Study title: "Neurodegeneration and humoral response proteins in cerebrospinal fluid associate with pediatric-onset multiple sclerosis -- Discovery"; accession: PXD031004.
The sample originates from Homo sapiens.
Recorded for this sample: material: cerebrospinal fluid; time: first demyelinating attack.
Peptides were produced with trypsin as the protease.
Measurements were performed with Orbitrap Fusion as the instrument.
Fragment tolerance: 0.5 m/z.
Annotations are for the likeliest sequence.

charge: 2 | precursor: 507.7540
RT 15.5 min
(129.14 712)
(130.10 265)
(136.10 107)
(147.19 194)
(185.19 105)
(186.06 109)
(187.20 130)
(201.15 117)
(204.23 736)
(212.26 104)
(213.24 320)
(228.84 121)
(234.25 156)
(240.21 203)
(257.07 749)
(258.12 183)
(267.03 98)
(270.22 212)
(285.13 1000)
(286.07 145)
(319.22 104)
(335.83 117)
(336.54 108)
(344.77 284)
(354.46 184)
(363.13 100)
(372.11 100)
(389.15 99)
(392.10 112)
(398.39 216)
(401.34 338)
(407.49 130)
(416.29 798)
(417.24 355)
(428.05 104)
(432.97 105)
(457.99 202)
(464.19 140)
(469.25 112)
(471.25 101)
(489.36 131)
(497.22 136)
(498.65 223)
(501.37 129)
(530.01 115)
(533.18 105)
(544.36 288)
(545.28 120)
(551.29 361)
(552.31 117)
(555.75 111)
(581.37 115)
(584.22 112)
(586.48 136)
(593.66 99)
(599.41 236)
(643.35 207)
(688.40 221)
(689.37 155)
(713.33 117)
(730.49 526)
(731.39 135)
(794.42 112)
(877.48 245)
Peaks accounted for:
y1 +K	147.19
y2 +G	204.23
y3 +D	319.22
y4 +P	416.29
y6 +GA	544.36
y7 +V	643.35
y8 +S	730.49
y9 +F	877.48
b2 +HF	285.13
b3 +S	372.11
b4 +V	471.25
b6 +GA	599.41
y1-H2O	129.14
y2-NH3	187.20
b6-H2O	581.37
a2	257.07
y6 iso1	545.28
y8 iso1	731.39
What it could be: {"HFSVGAPDGK": "99%"}
Modifications: none | Chemical formula: C45H67N13O14 | Theoretical neutral mass: 1013.4930 Da | Matched intensity: 47% | Bond coverage: 8 of 9 | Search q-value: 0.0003 | Source protein: Protocadherin Fat 2 (FAT2, Q9NYQ8) | Location: 3577-3586 | Taxon: Homo sapiens | Neutral mass: 1013.493 Da | Residues whose order the peaks leave open: G5-A6